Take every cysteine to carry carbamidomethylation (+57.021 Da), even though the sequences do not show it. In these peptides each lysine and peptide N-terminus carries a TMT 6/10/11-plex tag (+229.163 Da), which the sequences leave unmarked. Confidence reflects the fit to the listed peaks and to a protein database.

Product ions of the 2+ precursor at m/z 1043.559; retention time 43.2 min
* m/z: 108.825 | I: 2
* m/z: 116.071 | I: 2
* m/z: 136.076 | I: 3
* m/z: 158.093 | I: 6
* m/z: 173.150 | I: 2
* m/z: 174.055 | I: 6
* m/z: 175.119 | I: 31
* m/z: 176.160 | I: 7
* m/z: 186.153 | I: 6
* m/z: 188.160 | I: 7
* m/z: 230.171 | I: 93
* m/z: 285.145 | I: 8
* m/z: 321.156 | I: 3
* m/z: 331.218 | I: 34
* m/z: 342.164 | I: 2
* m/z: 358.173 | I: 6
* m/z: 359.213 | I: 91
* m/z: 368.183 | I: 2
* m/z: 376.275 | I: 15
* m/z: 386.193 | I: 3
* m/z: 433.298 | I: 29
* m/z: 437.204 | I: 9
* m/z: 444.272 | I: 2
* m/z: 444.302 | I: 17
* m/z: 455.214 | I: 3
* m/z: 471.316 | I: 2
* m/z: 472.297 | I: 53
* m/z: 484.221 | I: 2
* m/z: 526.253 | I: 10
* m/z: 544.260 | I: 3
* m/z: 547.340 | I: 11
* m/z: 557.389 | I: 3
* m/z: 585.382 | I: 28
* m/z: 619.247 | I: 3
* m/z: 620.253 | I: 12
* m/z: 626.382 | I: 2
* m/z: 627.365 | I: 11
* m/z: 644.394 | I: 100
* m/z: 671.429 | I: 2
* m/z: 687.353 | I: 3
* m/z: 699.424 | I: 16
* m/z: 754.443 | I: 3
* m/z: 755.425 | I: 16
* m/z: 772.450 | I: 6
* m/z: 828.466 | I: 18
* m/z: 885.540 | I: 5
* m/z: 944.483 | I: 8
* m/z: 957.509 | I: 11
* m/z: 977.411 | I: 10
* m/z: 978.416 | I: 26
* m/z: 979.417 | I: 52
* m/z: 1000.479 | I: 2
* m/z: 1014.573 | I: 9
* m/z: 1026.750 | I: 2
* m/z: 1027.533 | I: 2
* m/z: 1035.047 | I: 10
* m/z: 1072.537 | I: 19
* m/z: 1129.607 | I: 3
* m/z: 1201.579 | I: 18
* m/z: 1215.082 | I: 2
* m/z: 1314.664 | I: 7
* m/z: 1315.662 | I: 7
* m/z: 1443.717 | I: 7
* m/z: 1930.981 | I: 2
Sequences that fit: {"EILNEEDEIQPNGK": 0.99}
Modifications: only the fixed ones; Elemental formula: C84[13C]8H150N20[15N]2O32; Calculated monoisotopic mass: 2085.0996 Da; Matched intensity: 71%; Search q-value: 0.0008; Order taken from the database: none
Matched peaks: 376.275 -> y1 | 433.298 -> y2 | 547.340 -> y3 | 644.394 -> y4 | 772.450 -> y5 | 885.540 -> y6 | 1014.573 -> y7 | 1129.607 -> y8 | 359.213 -> b1 | 472.297 -> b2 | 585.382 -> b3 | 699.424 -> b4 | 828.466 -> b5 | 957.509 -> b6 | 1072.537 -> b7 | 1201.579 -> b8 | 1314.664 -> b9 | 626.382 -> y4-18 | 627.365 -> y4-17 | 755.425 -> y5-17 | 331.218 -> a1 | 444.302 -> a2 | 557.389 -> a3 | 671.429 -> a4 | 1035.047 -> precursor-17^2+ | 230.171 -> whole tag | 1315.662 -> b9 iso1

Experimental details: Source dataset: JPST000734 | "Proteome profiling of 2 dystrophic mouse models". The sample derives from Mus musculus. Sample details: strain: C57BL/6 background; material: tibialis anterior muscle; health: mixed: healthy and Duchenne muscular dystrophy models; multiplexed genotypes: wild type, mdx, mdx52 (3 mice each); fraction: IEF fraction 14. The protease used was trypsin. The peptide ions were fragmented by HCD; the mass spectrometer was Q Exactive.